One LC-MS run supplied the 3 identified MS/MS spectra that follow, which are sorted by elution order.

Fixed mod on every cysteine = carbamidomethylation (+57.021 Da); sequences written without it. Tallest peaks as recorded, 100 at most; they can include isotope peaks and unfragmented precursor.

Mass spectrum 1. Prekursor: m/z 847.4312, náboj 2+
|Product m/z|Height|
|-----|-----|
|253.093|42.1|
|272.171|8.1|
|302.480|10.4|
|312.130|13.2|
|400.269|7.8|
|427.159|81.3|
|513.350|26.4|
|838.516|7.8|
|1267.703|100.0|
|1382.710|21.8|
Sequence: SSHDPSSSAPIDIKPR (90%)
Calculated mass: 1692.8431 Da
Stretches of unproven order: S1-H3, P5-A9, P10-D12, P15-R16
Peak labels:
m/z 1267.703: y12
m/z 427.159: b4
m/z 253.093: int(HD)
m/z 513.350: y4
m/z 1382.710: y13
m/z 312.130: b3
m/z 272.171: y2
m/z 400.269: y3
m/z 838.516: y7

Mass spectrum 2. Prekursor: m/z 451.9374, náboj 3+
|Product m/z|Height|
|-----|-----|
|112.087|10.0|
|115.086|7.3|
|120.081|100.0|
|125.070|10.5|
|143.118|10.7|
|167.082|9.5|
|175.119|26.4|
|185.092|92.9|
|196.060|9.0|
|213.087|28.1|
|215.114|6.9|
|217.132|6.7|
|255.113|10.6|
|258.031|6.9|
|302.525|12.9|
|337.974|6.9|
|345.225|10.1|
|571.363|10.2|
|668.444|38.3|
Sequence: DPFGIRPLILGR (90%)
Calculated mass: 1352.7929 Da
Stretches of unproven order: D1-P2, F3-R6, P7-I9, L10-G11
Peak labels:
m/z 120.081: F immonium
m/z 185.092: a2
m/z 668.444: y6
m/z 213.087: b2
m/z 175.119: y1
m/z 571.363: y10++
m/z 345.225: y3
m/z 112.087: R-NH3 immonium
m/z 215.114: y2-NH3

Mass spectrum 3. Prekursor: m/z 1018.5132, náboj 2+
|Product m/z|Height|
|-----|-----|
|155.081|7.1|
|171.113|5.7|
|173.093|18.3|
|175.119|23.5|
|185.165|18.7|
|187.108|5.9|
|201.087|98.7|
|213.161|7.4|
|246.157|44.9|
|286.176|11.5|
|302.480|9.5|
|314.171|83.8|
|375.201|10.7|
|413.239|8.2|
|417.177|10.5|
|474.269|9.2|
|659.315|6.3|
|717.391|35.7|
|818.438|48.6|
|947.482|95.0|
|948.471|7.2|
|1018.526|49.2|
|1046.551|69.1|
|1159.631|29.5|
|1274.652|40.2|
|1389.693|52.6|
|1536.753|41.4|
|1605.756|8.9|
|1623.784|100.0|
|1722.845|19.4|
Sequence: AEIVSFDDLVETGSVVEAR (99%)
Calculated mass: 2035.0110 Da
Stretches of unproven order: A1-E2, G13-V15
Peak labels:
m/z 1623.784: y15
m/z 201.087: b2
m/z 947.482: y9
m/z 314.171: b3
m/z 1046.551: y10
m/z 1389.693: y13
m/z 818.438: y8
m/z 246.157: y2
m/z 1536.753: y14
m/z 1274.652: y12
m/z 717.391: y7
m/z 1159.631: y11
m/z 175.119: y1
m/z 1722.845: y16
m/z 185.165: int(IV-CO)
m/z 173.093: a2
m/z 286.176: a3
m/z 375.201: y3
m/z 474.269: y4
m/z 1605.756: y15-H2O
m/z 413.239: b4
m/z 213.161: int(IV)
m/z 187.108: int(VS)

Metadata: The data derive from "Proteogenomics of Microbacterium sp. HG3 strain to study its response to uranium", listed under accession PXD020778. The sample comes from Microbacterium sp. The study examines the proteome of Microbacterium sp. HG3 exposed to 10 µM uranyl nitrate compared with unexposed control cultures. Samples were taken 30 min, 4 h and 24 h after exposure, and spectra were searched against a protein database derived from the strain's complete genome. Sample details: strain: HG3. The digestion used trypsin. Data acquired on Q Exactive HF.